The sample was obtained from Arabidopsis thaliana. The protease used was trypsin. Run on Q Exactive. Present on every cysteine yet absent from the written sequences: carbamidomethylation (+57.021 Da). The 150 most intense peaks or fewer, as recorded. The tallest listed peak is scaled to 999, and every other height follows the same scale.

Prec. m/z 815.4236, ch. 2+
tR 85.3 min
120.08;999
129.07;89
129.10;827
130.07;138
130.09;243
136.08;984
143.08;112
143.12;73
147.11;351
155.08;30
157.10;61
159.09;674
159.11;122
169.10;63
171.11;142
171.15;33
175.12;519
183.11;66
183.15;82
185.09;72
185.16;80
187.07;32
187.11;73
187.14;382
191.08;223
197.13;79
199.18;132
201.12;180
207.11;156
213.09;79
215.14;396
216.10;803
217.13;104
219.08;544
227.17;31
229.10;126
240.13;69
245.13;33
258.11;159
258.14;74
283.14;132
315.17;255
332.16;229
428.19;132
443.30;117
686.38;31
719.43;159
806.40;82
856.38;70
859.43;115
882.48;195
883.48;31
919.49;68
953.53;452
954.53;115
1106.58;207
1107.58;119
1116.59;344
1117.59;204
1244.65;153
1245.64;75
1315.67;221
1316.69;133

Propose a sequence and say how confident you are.
TNVAQYAYGLVAFGR - firm

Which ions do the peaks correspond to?
imm. F at 120.08; imm. Y at 136.08; VA-CO internal at 143.12; VA internal at 171.11; y1 at 175.12; b2 at 216.10; b3 at 315.17; y7 at 719.43; y8 at 882.48; y8 M+1 at 883.48; y9 at 953.53; y9 M+1 at 954.53; y10 at 1116.59; y10 M+1 at 1117.59; y11 at 1244.65; y12 at 1315.67